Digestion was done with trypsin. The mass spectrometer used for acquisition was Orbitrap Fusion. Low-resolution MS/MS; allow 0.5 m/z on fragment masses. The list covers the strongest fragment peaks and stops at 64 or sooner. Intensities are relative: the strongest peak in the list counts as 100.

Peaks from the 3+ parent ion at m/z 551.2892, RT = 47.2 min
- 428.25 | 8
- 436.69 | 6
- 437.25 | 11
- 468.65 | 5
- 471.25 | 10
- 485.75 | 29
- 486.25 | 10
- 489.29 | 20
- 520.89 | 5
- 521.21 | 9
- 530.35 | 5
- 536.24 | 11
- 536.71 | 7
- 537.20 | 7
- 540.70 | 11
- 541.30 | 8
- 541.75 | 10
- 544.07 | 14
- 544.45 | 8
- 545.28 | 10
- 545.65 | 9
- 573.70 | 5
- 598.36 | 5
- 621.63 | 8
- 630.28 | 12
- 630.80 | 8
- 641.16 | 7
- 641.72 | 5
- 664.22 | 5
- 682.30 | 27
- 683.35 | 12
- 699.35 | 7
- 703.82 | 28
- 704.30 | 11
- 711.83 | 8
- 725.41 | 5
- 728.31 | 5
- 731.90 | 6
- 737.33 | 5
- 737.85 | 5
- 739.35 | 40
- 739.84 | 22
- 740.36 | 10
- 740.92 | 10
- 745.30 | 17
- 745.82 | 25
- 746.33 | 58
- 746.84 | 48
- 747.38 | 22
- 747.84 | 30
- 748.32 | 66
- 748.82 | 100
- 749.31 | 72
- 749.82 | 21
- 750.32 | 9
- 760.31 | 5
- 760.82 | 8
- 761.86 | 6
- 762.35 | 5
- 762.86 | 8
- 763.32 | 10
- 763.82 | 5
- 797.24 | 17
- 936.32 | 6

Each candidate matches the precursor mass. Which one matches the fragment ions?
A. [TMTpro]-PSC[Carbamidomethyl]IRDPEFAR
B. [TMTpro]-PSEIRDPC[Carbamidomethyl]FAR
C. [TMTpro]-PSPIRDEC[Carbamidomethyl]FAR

Answer: C

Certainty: 0.99
Matched peaks:
  428.25 b(5)^2
  471.25 b(2)-18
  485.75 b(6)^2
  489.29 b(2)
  536.24 y(4)-17
  630.28 b(8)^2
  682.30 y(5)
  683.35 y(5)+i
  699.35 b(4)
  703.82 b(9)^2
  739.35 b(10)^2
  797.24 y(6)